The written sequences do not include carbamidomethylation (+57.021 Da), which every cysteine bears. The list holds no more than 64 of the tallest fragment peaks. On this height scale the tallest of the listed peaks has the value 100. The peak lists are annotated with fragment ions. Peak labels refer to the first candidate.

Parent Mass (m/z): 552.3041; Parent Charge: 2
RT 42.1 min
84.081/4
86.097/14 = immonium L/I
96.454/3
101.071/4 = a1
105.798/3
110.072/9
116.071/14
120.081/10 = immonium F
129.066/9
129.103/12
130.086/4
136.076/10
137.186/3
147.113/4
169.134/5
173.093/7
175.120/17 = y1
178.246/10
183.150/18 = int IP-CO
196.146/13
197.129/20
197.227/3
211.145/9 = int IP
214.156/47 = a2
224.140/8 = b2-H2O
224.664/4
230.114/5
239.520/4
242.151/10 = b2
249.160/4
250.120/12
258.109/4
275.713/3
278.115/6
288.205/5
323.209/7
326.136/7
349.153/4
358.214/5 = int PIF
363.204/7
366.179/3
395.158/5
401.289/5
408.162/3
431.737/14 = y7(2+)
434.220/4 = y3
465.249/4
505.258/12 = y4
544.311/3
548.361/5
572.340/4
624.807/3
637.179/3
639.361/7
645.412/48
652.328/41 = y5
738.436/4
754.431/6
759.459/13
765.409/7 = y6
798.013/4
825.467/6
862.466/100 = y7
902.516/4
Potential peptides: {"QIPIFAVCR": 0.99}
Chemical formula: C50H82N14O12S | Calculated monoisotopic mass: 1102.5957 Da | Intensity explained: 49% | Backbone bonds with an ion: 6 of 8 | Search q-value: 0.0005 | Observed mass: 1102.594 Da
Likely co-fragmented peptide: IDHVLGFFR, charge 2, m/z 552.30; its peaks: 366.179 b3 | 465.249 b4 | 639.361 y5 | 738.436 y6

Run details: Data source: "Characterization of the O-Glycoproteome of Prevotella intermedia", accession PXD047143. organism=Prevotella intermedia ATCC 25611 = DSM 20706. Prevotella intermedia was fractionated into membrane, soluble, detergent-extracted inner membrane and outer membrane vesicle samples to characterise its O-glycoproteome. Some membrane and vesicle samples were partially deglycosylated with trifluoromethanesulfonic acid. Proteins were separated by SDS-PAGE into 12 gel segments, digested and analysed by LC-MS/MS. Sample details: strain: ATCC 25611. For digestion, trypsin was used. Tandem mass spectra were obtained on Orbitrap Fusion Lumos.